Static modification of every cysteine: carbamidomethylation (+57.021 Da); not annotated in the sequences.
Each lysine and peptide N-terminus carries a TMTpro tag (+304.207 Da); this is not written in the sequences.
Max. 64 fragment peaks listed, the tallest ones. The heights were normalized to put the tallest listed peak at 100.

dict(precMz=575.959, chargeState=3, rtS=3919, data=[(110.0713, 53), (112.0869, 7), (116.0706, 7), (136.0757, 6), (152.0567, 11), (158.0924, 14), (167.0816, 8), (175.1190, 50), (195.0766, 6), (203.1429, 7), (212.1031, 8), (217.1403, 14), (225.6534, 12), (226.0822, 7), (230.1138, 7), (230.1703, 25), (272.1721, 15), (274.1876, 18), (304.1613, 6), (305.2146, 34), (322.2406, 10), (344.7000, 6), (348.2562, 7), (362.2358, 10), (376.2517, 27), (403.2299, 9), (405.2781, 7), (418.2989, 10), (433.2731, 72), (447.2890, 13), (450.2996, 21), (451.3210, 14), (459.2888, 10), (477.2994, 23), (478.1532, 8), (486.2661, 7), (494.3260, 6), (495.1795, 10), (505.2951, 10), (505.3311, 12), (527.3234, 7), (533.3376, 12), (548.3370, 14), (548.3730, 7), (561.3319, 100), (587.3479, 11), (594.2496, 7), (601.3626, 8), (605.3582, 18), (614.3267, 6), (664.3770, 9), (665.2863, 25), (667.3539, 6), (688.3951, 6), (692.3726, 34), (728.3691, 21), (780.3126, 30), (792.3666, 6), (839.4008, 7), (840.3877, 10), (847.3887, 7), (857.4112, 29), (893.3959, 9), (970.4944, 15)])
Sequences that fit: {"QQMLENQM[Oxidation]EVR": "99%"}
Share of listed intensity explained: 44% | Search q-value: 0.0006 | From protein: Spectrin beta chain, non-erythrocytic 1 (SPTBN1, Q01082) | Position in protein: 1422-1432 | Species: Homo sapiens
Ion assignments: 112.0869: imm R-17; 158.0924: y1-17; 175.1190: y1; 274.1876: y2; 305.2146: intact tag; 403.2299: y3; 405.2781: a1; 433.2731: b1; 486.2661: y4-64; 533.3376: a2; 561.3319: b2; 614.3267: y5-64; 664.3770: a3; 692.3726: b3; 728.3691: y6-64; 792.3666: y6; 857.4112: y7-64; 970.4944: y8-64

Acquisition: The sample was prepared from Homo sapiens. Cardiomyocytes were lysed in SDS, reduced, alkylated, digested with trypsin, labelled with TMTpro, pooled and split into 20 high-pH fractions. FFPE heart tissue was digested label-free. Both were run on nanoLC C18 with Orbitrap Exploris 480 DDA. The proteins were cleaved with trypsin. The spectra come from Orbitrap Exploris 480, and fragmentation was by HCD.